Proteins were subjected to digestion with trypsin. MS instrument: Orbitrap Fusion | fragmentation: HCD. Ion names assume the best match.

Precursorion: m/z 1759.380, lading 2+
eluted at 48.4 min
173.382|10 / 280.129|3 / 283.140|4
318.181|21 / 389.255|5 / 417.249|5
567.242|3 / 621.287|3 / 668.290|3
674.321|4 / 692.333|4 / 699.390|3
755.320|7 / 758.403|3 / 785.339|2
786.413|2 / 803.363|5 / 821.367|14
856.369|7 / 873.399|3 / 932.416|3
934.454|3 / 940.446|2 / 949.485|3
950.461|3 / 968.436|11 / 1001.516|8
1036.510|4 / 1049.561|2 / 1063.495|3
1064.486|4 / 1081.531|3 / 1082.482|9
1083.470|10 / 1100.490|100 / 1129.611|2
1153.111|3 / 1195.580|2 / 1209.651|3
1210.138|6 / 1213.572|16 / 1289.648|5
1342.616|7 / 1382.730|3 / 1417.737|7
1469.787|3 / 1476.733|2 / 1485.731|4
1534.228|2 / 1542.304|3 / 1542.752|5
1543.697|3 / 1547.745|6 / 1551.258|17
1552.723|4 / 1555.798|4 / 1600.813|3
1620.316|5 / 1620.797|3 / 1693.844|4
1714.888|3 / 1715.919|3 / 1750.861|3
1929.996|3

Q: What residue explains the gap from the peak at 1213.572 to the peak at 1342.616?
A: They sit 129.044 apart, and that matches glutamate (E) (residue mass 129.043).

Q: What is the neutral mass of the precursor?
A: Computed: 3516.745 Da. Method: (m/z − 1.00728) × 2.

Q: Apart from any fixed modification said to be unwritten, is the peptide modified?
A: No, nothing to report.

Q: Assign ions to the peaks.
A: y10 1100.490; b3 318.181; y29++ 1551.258; y11 1213.572; y10-NH3 1083.470; y10-H2O 1082.482; y8 856.369; y7 755.320; b14 1417.737; y12 1342.616; b13 1289.648; y29-NH3++ 1542.752; b4 417.249; a4 389.255; b10 1036.510; int PNA 283.140; y30++ 1600.813; b22++ 1153.111; b7 699.390; b9 949.485; prec-NH3++ 1750.861; y2 280.129; b23++ 1209.651; y6 668.290; int PFTSTS 621.287; y5 567.242; b19 1929.996; b8 786.413; y11-H2O 1195.580

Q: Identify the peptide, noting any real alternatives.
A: AVFVPNASYSGPVKPSLSQFVELPFTSTSAEFN (confidence 99%)

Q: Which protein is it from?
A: Periplasmic oligopeptide-binding protein (oppA, A0A0D8FXN5), residues 278 to 310.